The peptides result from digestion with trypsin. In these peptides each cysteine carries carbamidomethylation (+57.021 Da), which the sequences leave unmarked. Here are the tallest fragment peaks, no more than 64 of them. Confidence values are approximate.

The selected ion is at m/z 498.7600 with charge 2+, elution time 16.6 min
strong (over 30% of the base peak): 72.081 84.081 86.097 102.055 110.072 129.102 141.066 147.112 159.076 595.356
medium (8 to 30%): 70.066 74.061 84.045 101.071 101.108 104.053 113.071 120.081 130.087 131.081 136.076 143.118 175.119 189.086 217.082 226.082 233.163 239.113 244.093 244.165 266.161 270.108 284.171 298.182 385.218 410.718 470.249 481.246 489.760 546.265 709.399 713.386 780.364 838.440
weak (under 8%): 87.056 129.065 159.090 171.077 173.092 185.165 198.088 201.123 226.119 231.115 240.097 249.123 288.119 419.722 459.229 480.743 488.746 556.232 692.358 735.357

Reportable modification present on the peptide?
No, none to report.

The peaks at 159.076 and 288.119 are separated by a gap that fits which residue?
Observed difference: 129.043. Matching residue: glutamate (E). Residue mass: 129.043.

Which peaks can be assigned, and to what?
y1 147.112, y2 284.171, y3 385.218, y5 595.356, y5++ 298.182, y6 709.399, y7 838.440, y7++ 419.722, y8++ 470.249, b2 159.076, b3 288.119, y1-H2O 129.102, y1-NH3 130.087, y2-H2O 266.161, y7-H2O++ 410.718, b2-H2O 141.066, b3-H2O 270.108, a2 131.081, internal EN-H2O 226.082, internal TH 239.113, internal EN 244.093, P immonium 70.066, T immonium 74.061, E-H2O immonium 84.045, K-NH3 immonium 84.081, L/I immonium 86.097, N immonium 87.056, K immonium 101.108, E immonium 102.055, H immonium 110.072

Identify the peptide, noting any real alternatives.
GTENPLTHK (prob. 0.99)

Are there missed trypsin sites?
None were missed.